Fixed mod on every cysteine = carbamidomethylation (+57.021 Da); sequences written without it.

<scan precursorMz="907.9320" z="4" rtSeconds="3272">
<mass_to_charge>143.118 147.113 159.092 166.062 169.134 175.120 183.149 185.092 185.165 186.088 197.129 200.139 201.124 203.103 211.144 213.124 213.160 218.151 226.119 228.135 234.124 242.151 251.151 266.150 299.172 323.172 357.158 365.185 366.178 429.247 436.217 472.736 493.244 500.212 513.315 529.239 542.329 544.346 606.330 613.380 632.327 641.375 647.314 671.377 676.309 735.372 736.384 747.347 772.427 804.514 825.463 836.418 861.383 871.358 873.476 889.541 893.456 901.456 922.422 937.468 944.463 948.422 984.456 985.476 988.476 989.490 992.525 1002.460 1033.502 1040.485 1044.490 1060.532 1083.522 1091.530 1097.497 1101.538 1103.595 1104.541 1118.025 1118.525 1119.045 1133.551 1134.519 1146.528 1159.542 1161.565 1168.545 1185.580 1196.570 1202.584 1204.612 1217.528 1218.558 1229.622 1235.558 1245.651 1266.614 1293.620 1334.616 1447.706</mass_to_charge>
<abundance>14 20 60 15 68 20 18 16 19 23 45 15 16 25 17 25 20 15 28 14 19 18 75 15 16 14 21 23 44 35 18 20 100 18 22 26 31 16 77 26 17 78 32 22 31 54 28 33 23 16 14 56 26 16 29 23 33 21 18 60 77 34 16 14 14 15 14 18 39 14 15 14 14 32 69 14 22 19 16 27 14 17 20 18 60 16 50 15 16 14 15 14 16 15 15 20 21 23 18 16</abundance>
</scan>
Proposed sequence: LHDYFANSWTVLFSHPGDFTPVCTTELGAM(+15.99)AK
ID confidence: 99%
PTMs: oxidation on M30 | Cleavages seen: 23 of 31 | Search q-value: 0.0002 | Precursor neutral mass: 3627.699 Da | Residues the ladder does not order: L1-H2, W9-T10, F13-D18, G28-A29
What each peak is:
m/z 493.24: y5
m/z 606.33: y6
m/z 251.15: b2
m/z 1097.50: y10
m/z 169.13: int PV-CO
m/z 1159.54: b20-H2O 2+
m/z 937.47: y9
m/z 159.09: imm(W)
m/z 836.42: y8
m/z 735.37: y7
m/z 1168.55: b20 2+
m/z 197.13: int PV
m/z 366.18: b3
m/z 1033.50: y10-CH4SO
m/z 429.25: y5-CH4SO
m/z 948.42: b8
m/z 747.35: b6
m/z 647.31: y12 2+
m/z 676.31: b5
m/z 542.33: y6-CH4SO
m/z 1118.53: b19 2+ M+1
m/z 861.38: b7
m/z 529.24: b4
m/z 203.10: int TT
m/z 186.09: int AN
m/z 365.19: y3
m/z 1293.62: y12
m/z 671.38: y7-CH4SO
m/z 357.16: int PVC
m/z 1266.61: b22 2+
m/z 213.16: int VL
m/z 147.11: y1
m/z 185.17: int VL-CO
m/z 1334.62: b11
m/z 242.15: int LGA
m/z 1196.57: y11
m/z 185.09: int TT-H2O
m/z 1118.03: b19 2+
m/z 201.12: y2-NH3
m/z 1447.71: b12
m/z 1235.56: b10
m/z 200.14: y2-H2O
m/z 218.15: y2
m/z 1044.49: b18 2+
m/z 1229.62: y12-CH4SO
m/z 1217.53: b10-H2O

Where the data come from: The analysed material came from Arabidopsis thaliana. Experimental condition: strain: Columbia-0; material: germinating seeds; genotype: wild type; extract: total protein, chloroform/methanol precipitation, tryptic digest. Digested with trypsin. Mass spectrometer Q Exactive HF, fragmentation HCD.